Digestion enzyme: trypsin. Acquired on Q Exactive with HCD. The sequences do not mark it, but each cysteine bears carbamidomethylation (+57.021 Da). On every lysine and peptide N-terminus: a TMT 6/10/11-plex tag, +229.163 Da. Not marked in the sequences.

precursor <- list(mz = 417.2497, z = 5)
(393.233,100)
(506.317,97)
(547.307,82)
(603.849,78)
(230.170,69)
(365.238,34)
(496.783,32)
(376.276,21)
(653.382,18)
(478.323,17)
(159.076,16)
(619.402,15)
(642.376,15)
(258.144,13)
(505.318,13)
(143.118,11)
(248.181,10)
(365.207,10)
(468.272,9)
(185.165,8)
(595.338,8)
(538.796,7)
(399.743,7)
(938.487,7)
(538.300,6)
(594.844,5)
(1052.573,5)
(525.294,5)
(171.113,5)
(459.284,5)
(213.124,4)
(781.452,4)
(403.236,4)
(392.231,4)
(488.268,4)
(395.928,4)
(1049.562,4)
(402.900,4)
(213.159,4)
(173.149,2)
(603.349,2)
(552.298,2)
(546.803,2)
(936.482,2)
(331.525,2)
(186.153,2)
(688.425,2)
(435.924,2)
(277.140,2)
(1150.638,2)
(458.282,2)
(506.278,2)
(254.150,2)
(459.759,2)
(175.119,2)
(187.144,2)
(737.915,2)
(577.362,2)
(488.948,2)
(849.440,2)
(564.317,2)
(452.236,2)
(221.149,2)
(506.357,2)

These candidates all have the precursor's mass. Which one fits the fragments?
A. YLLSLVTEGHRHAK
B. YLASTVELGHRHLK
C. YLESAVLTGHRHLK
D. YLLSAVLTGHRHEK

YLLSAVLTGHRHEK, choice D. For the b and y ions, the match counts are 4 for A, 4 for B, 3 for C and 16 for D.

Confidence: 99%
What each peak is: b_1 393.233, b_2 506.317, y_7^2 547.307, y_8^2 603.849, tag ion 230.170, a_1 365.238, y_6^2 496.783, y_1 376.276, y_9^2 653.382, a_2 478.323, SA internal 159.076, b_3 619.402, y_3 642.376, SAV internal 258.144, y_2 505.318, AV-CO internal 143.118, y_7^3 365.207, y_5^2 468.272, VL-CO internal 185.165, y_8-NH3^2 595.338, y_7-NH3^2 538.796, y_4^2 399.743, y_7-H2O^2 538.300, y_8-H2O^2 594.844, AV internal 171.113, y_4-NH3 781.452, y_8^3+i 403.236, y_6-NH3^2 488.268, y_8^3 402.900, VL internal 213.159, y_6^3 331.525, b_4-H2O 688.425, y_9^3 435.924, y_5-NH3^2 459.759, TGHR internal 452.236